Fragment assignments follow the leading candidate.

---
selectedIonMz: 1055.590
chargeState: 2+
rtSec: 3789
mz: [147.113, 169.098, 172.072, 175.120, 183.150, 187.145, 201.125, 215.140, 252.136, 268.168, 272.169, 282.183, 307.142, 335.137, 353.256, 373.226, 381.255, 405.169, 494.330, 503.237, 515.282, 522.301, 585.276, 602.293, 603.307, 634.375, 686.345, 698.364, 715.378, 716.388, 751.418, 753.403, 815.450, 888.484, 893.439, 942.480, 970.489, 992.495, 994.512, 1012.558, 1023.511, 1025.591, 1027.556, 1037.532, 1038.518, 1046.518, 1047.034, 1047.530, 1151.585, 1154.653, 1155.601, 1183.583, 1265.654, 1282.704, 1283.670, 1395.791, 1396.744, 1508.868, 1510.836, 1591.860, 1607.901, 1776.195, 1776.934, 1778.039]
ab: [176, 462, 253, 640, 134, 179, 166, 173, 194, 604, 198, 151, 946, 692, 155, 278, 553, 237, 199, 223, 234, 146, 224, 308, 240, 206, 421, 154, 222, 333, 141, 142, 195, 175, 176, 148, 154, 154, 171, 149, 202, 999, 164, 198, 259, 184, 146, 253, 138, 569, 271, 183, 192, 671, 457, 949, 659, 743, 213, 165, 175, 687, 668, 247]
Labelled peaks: y1 +R (175.12), y3 +PT (373.23), y5 +TE (603.31), y6 +L (716.39), y7 +V (815.45), y9 +PL (1025.59), y10 +E (1154.65), y11 +Q (1282.70), y12 +I (1395.79), y13 +I (1508.87), b1 +(cam)-N (172.07), b2 +Y (335.14), b5 +PAV (602.29), b6 +I (715.38), y11-NH3 (1265.65), b5-NH3 (585.28), b6-NH3 (698.36), b14-NH3 (1591.86), a2 (307.14), int PA (169.10), int LT-CO (187.15), int LT (215.14), int PAV (268.17)
Peptide call: (cam)-NYPAVIIQEPLVLTEPTR (more likely than not)

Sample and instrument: Source species: Homo sapiens. Conditions of this sample: material: kidney biopsy, formalin-fixed paraffin-embedded; clinical group: focal segmental glomerulosclerosis (children). Digest: trypsin. Acquired on Q Exactive HF with HCD.